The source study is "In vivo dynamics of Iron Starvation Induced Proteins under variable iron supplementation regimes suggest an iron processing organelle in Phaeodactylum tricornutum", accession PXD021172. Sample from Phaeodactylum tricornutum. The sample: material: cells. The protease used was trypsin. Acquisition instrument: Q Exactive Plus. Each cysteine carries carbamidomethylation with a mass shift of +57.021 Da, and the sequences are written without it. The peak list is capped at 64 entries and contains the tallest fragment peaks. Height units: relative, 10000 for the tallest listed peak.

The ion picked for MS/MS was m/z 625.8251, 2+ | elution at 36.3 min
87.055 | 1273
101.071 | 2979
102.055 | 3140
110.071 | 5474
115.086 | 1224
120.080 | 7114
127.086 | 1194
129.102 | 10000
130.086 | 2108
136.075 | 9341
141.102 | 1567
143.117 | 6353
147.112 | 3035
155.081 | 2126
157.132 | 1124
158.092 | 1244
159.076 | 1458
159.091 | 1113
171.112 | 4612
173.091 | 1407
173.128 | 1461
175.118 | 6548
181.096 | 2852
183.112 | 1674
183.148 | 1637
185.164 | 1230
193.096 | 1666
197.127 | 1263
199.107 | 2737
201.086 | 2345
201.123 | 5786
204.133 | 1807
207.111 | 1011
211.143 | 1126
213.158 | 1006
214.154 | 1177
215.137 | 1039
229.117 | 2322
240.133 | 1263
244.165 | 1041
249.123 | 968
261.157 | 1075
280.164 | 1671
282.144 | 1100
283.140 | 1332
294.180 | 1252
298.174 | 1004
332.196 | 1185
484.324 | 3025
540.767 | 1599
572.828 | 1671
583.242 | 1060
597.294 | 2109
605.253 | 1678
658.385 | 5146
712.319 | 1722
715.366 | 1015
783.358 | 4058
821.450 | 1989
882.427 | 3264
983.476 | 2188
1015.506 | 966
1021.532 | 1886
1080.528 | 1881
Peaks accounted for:
- y1, 175.118
- y5, 597.294
- y6, 712.319
- y7, 783.358
- y8, 882.427
- y9, 983.476
- y10, 1080.528
- y10++, 540.767
- b2, 171.112
- y1-NH3, 158.092
- a2, 143.117
- int(VPT-H2O), 280.164
- int(VPT), 298.174
- immonium F, 120.080
Candidate sequences:
1. AVPTVADTSSFR: high, 99%
PTMs: none; Elemental formula: C54H87N15O19; Mass error: +4.3 ppm; Cleavages seen: 7 of 11; From protein: THIF-type NAD/FAD binding fold domain-containing protein (PTTT1_LOCUS38718, A0A8J9SER1); Neutral mass: 1249.636 Da; Residues the ladder does not order: A1-V2, T8-F11